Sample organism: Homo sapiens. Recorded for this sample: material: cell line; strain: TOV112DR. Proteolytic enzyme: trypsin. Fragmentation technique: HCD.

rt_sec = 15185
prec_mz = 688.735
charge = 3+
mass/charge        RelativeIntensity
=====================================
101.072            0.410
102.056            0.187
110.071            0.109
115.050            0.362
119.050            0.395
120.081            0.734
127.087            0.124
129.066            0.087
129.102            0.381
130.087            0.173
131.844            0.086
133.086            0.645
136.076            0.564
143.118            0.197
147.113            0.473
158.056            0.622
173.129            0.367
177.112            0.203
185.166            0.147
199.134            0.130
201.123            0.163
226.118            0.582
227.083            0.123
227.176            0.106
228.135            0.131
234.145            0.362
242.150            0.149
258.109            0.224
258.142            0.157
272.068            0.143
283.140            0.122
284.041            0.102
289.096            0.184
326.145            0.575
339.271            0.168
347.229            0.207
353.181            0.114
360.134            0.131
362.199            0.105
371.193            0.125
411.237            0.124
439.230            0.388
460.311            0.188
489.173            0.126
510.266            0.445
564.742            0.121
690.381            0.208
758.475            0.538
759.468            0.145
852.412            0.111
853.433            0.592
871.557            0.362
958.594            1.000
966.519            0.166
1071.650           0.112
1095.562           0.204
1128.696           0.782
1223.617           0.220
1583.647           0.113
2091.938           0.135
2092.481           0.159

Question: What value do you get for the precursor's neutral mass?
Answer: M = (m/z − 1.00728) × 3 = 2063.183 Da.

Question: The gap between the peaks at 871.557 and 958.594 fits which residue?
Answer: It works out to 87.037, which fits serine (S) (residue mass 87.032).

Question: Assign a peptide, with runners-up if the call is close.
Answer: (carb)-GPQLAAQNLGISLANLLLSK
Probability correct: 0.99

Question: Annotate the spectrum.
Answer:
147.11,y1+
234.15,y2+
347.23,y3+
460.31,y4+
758.48,y7+
871.56,y8+
958.59,y9+
1128.70,y11+
326.15,b3+
439.23,b4+
510.27,b5+
129.10,y1-H2O+
130.09,y1-NH3+
411.24,a4+
258.14,internal-GIS
101.07,Q immonium

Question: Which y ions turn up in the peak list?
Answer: y1, y2, y3, y4, y7, y8, y9 and y11.

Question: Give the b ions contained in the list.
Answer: b3, b4 and b5.

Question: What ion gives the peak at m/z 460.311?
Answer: The ion at m/z 460.311 is y4+, corresponding to the last 4 residues (LLSK), charge 1+.

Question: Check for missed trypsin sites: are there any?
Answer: None were missed.